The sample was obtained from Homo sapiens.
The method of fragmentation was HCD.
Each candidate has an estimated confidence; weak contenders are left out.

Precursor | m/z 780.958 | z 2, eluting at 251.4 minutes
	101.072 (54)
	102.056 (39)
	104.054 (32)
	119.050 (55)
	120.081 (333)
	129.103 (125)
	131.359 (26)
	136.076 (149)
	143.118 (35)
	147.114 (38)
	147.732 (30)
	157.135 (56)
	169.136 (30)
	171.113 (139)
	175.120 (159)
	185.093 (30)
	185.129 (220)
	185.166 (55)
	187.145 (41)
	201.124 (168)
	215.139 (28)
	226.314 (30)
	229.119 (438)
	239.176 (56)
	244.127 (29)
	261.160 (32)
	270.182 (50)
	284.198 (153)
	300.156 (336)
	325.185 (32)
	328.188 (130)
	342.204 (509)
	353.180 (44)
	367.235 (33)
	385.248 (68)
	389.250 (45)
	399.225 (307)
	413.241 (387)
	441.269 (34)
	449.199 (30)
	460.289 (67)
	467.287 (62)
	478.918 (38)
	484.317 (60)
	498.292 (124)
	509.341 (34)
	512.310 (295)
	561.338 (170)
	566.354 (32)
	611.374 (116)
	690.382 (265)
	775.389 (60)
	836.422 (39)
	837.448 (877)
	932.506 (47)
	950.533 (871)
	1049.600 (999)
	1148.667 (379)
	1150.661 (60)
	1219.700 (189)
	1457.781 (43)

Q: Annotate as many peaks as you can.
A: y1 +R at 175.120; y3 +TL at 389.250; y4 +A at 460.289; y5 +T at 561.338; y6 +E at 690.382; y7 +F at 837.448; y8 +L at 950.533; y9 +V at 1049.600; y10 +V at 1148.667; y11 +A at 1219.700; b2 +LD at 229.119; b3 +L at 342.204; b4 +A at 413.241; b5 +V at 512.310; b6 +V at 611.374; a2 at 201.124; a4 at 385.248; a5 at 484.317; internal AV-CO at 143.118; internal LA-CO at 157.135; internal AV at 171.113; internal LA at 185.129; internal TL-CO at 187.145; internal TL at 215.139; internal LF at 261.160; internal AVV at 270.182; internal LAV at 284.198; internal DLA at 300.156; internal DLAV at 399.225; E immonium at 102.056; F immonium at 120.081

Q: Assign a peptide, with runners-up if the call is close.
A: LDLAVVLFETATLR (near certain)

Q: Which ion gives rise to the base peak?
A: The peak at m/z 1049.600 is the ion y9, which here means the last 9 residues (VLFETATLR), charge 1+.

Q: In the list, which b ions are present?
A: b2, b3, b4, b5 and b6.